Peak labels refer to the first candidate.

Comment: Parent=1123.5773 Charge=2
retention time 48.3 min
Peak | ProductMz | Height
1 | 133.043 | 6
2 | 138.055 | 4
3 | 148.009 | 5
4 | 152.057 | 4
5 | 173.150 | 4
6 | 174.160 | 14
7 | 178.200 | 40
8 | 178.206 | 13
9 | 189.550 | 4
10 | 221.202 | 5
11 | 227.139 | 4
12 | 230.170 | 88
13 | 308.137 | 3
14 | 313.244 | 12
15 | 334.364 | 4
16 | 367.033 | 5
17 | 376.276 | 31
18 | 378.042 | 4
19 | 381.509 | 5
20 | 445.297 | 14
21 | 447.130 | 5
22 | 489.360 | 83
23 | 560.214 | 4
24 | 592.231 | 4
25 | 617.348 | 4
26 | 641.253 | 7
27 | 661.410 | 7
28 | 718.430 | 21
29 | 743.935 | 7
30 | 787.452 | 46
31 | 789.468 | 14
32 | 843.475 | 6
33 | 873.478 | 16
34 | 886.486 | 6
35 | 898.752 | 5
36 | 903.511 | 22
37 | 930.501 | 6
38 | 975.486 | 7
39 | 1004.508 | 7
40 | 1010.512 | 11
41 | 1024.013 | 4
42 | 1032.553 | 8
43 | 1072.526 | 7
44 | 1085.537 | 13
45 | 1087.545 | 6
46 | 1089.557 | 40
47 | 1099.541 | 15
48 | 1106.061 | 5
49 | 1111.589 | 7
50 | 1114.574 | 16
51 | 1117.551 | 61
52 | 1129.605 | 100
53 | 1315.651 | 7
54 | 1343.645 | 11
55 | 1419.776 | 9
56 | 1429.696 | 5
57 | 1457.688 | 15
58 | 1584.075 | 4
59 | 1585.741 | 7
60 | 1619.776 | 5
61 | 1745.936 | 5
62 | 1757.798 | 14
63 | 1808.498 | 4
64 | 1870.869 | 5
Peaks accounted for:
y1 +K[TMT6plex]: 376.276
y2 +L: 489.360
y4 +GD: 661.410
y5 +G: 718.430
y6 +A: 789.468
y7 +N: 903.511
y8 +E: 1032.553
y9 +P: 1129.605
y10^2 +K[TMT6plex]: 743.935
y11^2 +S: 787.452
y13 +GD: 1745.936
y13^2: 873.478
y14^2 +N: 930.501
y15^2 +C[Carbamidomethyl]: 1010.512
b2 +[Acetyl]-AL: 227.139
b8: 1117.551
b10 +PE: 1343.645
b11 +N: 1457.688
b13 +AG: 1585.741
b15 +GD: 1757.798
b16 +L: 1870.869
y7-NH3: 886.486
y9-H2O: 1111.589
b8-H2O: 1099.541
a8: 1089.557
a10: 1315.651
a11: 1429.696
p-H2O^2: 1114.574
internal SK[TMT6plex]: 445.297
internal C[Carbamidomethyl]NGD: 447.130
internal GDSK[TMT6plex]: 617.348
imm. C(cam): 133.043
whole tag: 230.170
Match: [Acetyl]-ALC[Carbamidomethyl]NGDSK[TMT6plex]PENAGGDLK[TMT6plex] (99%)
Calculated mass: 2245.1414 Da
Protein: GMP synthase [glutamine-hydrolyzing] (Gmps, Q3THK7)
Protein positions: 2-18
Species: Mus musculus
Observed mass: 2245.140 Da
Residues whose order the peaks leave open: A1-L2, G5-D6, G14-D15

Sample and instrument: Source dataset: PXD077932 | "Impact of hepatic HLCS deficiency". Origin (species): Mus musculus. Experimental condition: run type: fraction series; material: liver; genotype: Hlcs floxed; time: 24 h fasted; tmt mix: eGFP-injected control and iCre-injected Hlcs liver knockout; fraction: 19. Proteins were subjected to digestion with trypsin. Spectra were recorded on Orbitrap Fusion Lumos using HCD fragmentation.